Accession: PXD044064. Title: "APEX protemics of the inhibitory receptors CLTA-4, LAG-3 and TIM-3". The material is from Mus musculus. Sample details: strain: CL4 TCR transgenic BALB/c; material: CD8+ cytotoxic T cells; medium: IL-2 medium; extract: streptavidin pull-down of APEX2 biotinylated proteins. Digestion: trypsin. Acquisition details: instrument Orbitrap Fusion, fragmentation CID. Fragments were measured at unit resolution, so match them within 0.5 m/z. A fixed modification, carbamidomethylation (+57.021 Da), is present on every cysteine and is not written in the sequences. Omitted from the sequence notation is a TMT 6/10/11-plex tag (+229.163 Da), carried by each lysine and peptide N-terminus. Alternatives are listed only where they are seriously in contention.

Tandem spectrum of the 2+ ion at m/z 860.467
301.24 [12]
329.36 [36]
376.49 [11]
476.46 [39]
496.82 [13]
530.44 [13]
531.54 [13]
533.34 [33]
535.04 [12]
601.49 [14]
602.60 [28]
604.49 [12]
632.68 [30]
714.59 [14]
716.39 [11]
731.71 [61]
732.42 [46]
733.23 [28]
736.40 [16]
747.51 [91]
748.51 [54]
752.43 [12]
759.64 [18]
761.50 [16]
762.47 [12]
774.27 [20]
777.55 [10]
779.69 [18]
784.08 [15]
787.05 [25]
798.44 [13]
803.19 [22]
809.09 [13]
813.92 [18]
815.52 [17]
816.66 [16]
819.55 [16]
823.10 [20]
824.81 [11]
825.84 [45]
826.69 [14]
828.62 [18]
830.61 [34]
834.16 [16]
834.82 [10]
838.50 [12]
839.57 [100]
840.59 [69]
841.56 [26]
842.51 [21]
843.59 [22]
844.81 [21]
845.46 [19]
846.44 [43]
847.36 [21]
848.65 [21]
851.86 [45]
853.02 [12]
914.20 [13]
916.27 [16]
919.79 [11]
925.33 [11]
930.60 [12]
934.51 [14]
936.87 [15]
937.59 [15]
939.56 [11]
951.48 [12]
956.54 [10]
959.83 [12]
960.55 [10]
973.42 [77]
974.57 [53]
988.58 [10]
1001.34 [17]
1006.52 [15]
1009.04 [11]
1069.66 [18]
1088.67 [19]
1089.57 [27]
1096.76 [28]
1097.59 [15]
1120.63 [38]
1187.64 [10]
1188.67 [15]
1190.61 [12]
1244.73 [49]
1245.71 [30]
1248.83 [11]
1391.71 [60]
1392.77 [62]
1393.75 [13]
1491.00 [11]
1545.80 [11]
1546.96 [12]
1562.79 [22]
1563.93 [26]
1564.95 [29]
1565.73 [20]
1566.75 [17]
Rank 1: VFGVDDGSLQQVAR
Certainty: high, 99%
Formula: C72[13C]4H123N20[15N]O24
Theoretical neutral mass: 1718.9154 Da
Intensity explained: 34%
Cleavages seen: 8 of 13
Protein's organism: Mus musculus
Neutral mass: 1718.919 Da
Fragment assignments:
747.51  b5
973.42  y9
1392.77  y13+i
1391.71  y13
748.51  b5+i
974.57  y9+i
1244.73  y12
851.86  parent-18^2
476.46  b2
329.36  b1
533.34  b3
632.68  b4
1245.71  y12+i
1088.67  y10
1006.52  b8
601.49  y5
714.59  y6
604.49  a4
301.24  a1
1546.96  b13+i
1545.80  b13
1187.64  y11
988.58  b8-18
956.54  y9-17